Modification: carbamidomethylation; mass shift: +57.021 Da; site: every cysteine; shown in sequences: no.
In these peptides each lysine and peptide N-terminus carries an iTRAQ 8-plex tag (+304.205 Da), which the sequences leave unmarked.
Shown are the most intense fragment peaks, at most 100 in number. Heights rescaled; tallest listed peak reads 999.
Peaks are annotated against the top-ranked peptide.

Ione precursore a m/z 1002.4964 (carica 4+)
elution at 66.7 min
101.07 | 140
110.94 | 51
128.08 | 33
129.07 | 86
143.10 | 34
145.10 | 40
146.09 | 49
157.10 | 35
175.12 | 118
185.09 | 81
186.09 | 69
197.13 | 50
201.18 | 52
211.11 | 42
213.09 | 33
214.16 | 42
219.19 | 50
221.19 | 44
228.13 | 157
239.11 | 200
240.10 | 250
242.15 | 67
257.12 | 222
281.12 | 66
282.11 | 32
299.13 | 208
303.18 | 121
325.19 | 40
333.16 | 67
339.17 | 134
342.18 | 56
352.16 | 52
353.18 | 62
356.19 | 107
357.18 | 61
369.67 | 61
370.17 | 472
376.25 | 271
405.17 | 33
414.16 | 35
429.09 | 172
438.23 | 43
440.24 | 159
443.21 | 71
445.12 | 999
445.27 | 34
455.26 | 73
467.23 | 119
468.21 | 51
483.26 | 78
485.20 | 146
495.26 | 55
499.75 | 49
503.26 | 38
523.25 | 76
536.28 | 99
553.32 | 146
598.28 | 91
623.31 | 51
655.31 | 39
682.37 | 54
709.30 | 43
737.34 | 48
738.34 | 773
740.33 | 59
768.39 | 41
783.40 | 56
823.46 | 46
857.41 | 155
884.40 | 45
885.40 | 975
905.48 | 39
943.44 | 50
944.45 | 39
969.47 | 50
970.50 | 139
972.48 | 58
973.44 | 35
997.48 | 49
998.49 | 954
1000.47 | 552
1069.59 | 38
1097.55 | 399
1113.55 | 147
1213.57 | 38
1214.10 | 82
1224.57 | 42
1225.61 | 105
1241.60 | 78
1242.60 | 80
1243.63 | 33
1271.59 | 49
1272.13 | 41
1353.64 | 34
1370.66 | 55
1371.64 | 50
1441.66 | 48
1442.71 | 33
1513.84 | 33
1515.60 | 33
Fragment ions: 175.12 = y1 +R; 303.18 = y2 +Q; 440.24 = y3 +H; 553.32 = y4 +L; 682.37 = y5 +E; 783.40 = y6 +T; 943.44 = y7 +C; 1000.47 = y8 +G; 1113.55 = y9 +I; 1241.60 = y10 +Q; 1370.66 = y11 +E; 1441.66 = y12 +A; 972.48 = y17^2; 1213.57 = y22^2; 376.25 = b1 +A; 536.28 = b2 +C; 623.31 = b3 +S; 738.34 = b4 +D; 885.40 = b5 +F; 998.49 = b6 +L; 1097.55 = b7 +V; 1225.61 = b8 +Q; 1353.64 = b9 +Q; 1224.57 = y10-NH3; 857.41 = a5; 970.50 = a6; 157.10 = int(PS-CO); 185.09 = int(PS); 186.09 = int(NA); 213.09 = int(DP); 214.16 = int(QL-CO); 228.13 = int(VQ); 242.15 = int(QL); 257.12 = int(QQ); 281.12 = int(PSN-H2O); 299.13 = int(PSN); 333.16 = int(ANF); 356.19 = int(VQQ); 357.18 = int(QLD); 370.17 = int(PSNA); 414.16 = int(DPSN); 483.26 = int(PSNAI); 101.07 = Imm-Q; 944.45 = y7 isotope; 1242.60 = y10 isotope
What it could be:
#1 ACSDFLVQQLDPSNAIGIANFAEQIGCTELHQR 99%
Modifications: only the fixed ones
Chemical formula: C165[13C]7H272N49[15N]O56S2
Precursor error: -1.4 ppm
Source protein: Kelch-like ECH-associated protein 1 (Keap1, P57790)
Position in protein: 170-202
Observed mass: 4005.956 Da
Residues the ladder does not order: L10-D11, P12-I16, G17-F21

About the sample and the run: The sample derives from Rattus rattus. Conditions of this sample: material: INS-1E insulinoma cells; strain: INS-1E. Cleavage enzyme: trypsin. Spectra were acquired by HCD fragmentation; the instrument was LTQ Orbitrap Velos.